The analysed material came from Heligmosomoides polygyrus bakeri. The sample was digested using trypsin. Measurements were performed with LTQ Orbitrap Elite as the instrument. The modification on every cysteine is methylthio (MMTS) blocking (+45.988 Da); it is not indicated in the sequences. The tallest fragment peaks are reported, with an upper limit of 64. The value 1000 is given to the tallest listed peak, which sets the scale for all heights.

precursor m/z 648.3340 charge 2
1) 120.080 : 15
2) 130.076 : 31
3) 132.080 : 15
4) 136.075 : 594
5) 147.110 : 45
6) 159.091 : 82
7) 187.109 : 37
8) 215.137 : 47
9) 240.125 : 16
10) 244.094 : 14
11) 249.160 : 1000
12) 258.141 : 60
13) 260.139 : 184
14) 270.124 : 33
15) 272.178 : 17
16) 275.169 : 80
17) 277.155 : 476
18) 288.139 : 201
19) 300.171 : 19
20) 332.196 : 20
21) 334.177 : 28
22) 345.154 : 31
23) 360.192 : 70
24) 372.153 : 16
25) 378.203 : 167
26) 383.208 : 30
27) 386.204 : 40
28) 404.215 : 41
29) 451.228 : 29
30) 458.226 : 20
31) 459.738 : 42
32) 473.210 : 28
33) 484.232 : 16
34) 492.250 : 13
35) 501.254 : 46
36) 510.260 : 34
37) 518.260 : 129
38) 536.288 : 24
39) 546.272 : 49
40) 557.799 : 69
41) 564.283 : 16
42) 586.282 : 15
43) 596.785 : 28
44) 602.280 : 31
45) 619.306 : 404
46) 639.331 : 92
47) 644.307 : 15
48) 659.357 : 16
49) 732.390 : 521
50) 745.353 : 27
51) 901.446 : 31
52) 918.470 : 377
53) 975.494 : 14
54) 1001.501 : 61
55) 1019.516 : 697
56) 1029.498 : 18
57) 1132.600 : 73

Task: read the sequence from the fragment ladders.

Precursor at m/z 648.3340 and 2+, hence neutral mass 1294.653 Da.

y ladder, read from the C-terminal end, beginning with water plus a proton (19.018):
y2 275.169: +256.151 = a gap, perhaps K + Q
y3 404.215: +129.046 = E
y4 518.260: +114.045 = N
y5 619.306: +101.046 = T
y6 732.390: +113.084 = L/I
y7 918.470: +186.080 = W
y8 1019.516: +101.046 = T
y9 1132.600: +113.084 = L/I
End of the y ladder to MH+: 163.06 = Y

From a start of one proton (1.007), the b ions read from the N-terminal end:
b2 277.155: +276.148 = a gap, perhaps L/I + Y
b3 378.203: +101.048 = T
b4 564.283: +186.080 = W

These singly charged ions give only part of the sequence: YLTWLTNE[256.151 Da]. Leu and Ile weigh the same, so both are written L.

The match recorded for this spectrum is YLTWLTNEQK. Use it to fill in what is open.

Gap 256.151 -> QK (256.154)
Total: 1294.656 Da calculated, 1294.653 Da from the precursor.

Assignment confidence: 99%
Explained peaks:
- 249.16: a2
- 1019.52: y8
- 136.08: immonium Y
- 732.39: y6
- 277.16: b2
- 619.31: y5
- 918.47: y7
- 378.20: b3
- 518.26: y4
- 639.33: p-H2O++
- 159.09: immonium W
- 275.17: y2
- 1132.60: y9
- 360.19: b3-H2O
- 557.80: y9-H2O++
- 1001.50: y8-H2O
- 546.27: b4-H2O
- 215.14: int LT
- 501.25: y8-H2O++
- 459.74: y7++
- 404.22: y3
- 386.20: y3-H2O
- 510.26: y8++
- 602.28: y5-NH3
- 901.45: y7-NH3
- 451.23: y7-NH3++
- 536.29: a4
- 458.23: int LTNE
- 300.17: int WL
- 272.18: int WL-CO
- 659.36: b5-H2O
- 564.28: b4
- 372.15: int NEQ
- 244.09: int NE